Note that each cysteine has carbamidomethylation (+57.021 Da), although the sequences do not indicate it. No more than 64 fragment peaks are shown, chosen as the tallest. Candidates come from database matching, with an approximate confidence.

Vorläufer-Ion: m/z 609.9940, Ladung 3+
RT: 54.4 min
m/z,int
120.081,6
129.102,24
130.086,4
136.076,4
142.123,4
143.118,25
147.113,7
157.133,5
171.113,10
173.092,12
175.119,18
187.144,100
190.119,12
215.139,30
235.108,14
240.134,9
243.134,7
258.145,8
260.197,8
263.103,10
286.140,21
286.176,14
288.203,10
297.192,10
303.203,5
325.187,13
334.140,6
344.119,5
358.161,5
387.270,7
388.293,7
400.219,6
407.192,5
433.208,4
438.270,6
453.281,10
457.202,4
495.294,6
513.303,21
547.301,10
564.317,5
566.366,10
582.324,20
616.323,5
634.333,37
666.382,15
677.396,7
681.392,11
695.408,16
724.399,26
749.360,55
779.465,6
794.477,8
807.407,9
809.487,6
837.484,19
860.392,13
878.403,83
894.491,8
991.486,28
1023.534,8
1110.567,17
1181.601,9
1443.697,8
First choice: [Carbamyl]-VEKIPGGIIEDSCVLR [confident]
PTMs: carbamylation on the N-terminus; Calculated mass: 1826.9560 Da; Intensity explained: 41%; Bonds covered: 11 of 15; Source protein: T-complex protein 1 subunit gamma (CCT3, P49368); Observed mass: 1826.960 Da
Fragment matches: y1 at 175.119, y2 at 288.203, y3 at 387.270, y4 at 547.301, y5 at 634.333, y6 at 749.360, y7 at 878.403, y8 at 991.486, b3 at 400.219, b4 at 513.303, b7 at 724.399, b8 at 837.484, y5-H2O at 616.323, y7-H2O at 860.392, b4-H2O at 495.294, b6-H2O²⁺ at 325.187, a8 at 809.487, internal IED at 358.161, internal PGGII at 438.270

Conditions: Source organism: Homo sapiens. Experimental condition: clinical group: histologically normal; time: fetal; material: testis; extract: basic reversed-phase peptide fractionation; method: basic reversed-phase fractionation, LTQ Orbitrap Elite; fraction: 05. Proteins were digested with trypsin. Acquired with HCD fragmentation.